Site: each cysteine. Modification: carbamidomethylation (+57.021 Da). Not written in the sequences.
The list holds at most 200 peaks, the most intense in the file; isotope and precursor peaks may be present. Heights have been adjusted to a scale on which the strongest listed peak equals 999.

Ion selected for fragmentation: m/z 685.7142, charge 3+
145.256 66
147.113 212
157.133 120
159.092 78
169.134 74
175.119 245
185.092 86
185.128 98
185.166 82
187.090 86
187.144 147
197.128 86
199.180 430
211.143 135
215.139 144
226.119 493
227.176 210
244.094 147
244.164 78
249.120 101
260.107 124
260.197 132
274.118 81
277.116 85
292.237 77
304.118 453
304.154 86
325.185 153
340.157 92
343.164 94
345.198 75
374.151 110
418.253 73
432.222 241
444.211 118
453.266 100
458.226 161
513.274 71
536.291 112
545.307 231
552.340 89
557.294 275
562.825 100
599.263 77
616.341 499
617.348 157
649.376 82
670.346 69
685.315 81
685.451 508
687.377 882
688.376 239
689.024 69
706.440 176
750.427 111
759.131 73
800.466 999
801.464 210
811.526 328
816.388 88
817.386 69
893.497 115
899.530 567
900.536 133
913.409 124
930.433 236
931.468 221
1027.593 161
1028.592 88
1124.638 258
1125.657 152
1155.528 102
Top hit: RPFKWSEPSEPLELVIK (prob. 0.90)
Calculated monoisotopic mass: 2054.1201 Da; Bond coverage: 5 of 16; Taxon: Bos taurus
What each peak is:
ion	m/z
y(1)	147.11
Imm-W	159.09
y(2)	260.20
y(10)++	562.83
y(7)	811.53
b(7)	931.47
y(9)	1027.59
y(9) M+1	1028.59
y(10)	1124.64

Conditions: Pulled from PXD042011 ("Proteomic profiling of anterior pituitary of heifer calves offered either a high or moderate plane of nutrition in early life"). Sample source (organism): Bos taurus. Frozen pituitary tissue was bead-homogenised and the protein extracted, then digested with the PreOmics iST kit. Label-free LC-MS/MS used an M-Class UPLC coupled to a Q Exactive HF-X in random order. Proteins were quantified with MaxQuant. Experimental condition: material: anterior pituitary; time: 21 weeks of age. For digestion, trypsin was used. Dissociation method: HCD.